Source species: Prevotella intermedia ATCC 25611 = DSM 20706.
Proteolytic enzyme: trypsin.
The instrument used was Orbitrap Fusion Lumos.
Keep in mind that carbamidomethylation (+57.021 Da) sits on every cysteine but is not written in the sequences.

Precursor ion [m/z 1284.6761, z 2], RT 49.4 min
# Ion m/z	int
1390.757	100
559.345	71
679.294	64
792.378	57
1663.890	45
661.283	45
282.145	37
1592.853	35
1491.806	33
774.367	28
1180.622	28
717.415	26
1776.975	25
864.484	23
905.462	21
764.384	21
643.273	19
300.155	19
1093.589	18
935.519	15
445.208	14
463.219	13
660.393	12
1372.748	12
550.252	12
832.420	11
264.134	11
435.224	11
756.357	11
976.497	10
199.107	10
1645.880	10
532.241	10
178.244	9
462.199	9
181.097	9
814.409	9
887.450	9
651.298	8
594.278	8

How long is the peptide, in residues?
25 amino acid residues.

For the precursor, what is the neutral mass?
In daltons, 2567.338, from (m/z − 1.00728) × 2.

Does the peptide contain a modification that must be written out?
No reportable modification.

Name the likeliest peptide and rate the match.
1. PTTYSEIIATTPISGTAFGTPTTLK (very likely)

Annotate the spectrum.
b2-H2O: 181.097
b2: 199.107
b3-H2O: 282.145
b3: 300.155
a4: 435.224
b4-H2O: 445.208
b4: 463.219
b5-H2O: 532.241
b5: 550.252
y5: 559.345
a6: 651.298
y6: 660.393
b6-H2O: 661.283
b6: 679.294
y7: 717.415
a7: 764.384
b7-H2O: 774.367
b7: 792.378
y8: 864.484
b8-H2O: 887.450
b8: 905.462
y9: 935.519
b9: 976.497
y11: 1093.589
y12: 1180.622
y14-H2O: 1372.748
y14: 1390.757
y15: 1491.806
y16: 1592.853
y17-H2O: 1645.880
y17: 1663.890
y18: 1776.975

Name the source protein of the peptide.
Adhesin (CUB97_09150, A0A2M8MB51), residues 134 to 158 (shared; other genes: 13).